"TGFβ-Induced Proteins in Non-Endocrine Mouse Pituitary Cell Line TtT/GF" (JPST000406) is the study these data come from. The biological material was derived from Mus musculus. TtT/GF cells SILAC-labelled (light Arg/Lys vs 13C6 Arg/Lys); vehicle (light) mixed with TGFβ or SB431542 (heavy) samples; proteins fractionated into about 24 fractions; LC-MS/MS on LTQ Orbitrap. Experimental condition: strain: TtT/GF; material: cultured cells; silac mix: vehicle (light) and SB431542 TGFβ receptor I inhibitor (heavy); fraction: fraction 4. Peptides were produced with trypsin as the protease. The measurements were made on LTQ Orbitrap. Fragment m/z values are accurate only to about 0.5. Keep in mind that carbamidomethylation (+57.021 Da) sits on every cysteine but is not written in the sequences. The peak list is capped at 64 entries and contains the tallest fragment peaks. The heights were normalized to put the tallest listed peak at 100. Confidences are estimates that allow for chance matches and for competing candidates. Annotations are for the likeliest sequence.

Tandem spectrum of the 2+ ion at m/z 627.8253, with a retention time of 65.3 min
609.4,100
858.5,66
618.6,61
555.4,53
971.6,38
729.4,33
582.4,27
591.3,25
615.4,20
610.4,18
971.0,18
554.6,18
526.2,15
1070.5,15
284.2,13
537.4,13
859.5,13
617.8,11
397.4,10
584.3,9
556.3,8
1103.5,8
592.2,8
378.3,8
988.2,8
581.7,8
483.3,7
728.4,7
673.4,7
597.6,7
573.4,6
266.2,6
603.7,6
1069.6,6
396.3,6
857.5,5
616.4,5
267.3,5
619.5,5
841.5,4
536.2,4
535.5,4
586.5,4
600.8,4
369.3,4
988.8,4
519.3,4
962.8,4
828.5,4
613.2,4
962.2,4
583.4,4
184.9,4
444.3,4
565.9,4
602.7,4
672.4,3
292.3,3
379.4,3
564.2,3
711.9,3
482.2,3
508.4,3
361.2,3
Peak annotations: 396.3 [y3], 582.4 [y4], 729.4 [y5], 858.5 [y6], 971.6 [y7], 1070.5 [y8], 584.3 [y9^2+], 284.2 [b3], 397.4 [b4], 526.2 [b5], 673.4 [b6], 378.3 [y3-H2O], 564.2 [y4-H2O], 266.2 [b3-H2O], 508.4 [b5-H2O], 369.3 [a4], 618.6 [precursor-H2O^2+], 583.4 [y4 M+1]
Best hit: SPVIEFWENK(+6.02)
ID confidence: 99%
Competing matches: none
Modifications: a heavy SILAC label on K10; Molecular formula: C53[13C]6H85N13O17; Mass error: -2.2 ppm; Matched intensity: 41%; Organism: Mus musculus; Measured neutral mass: 1253.636 Da; Residues the ladder does not order: E8-K10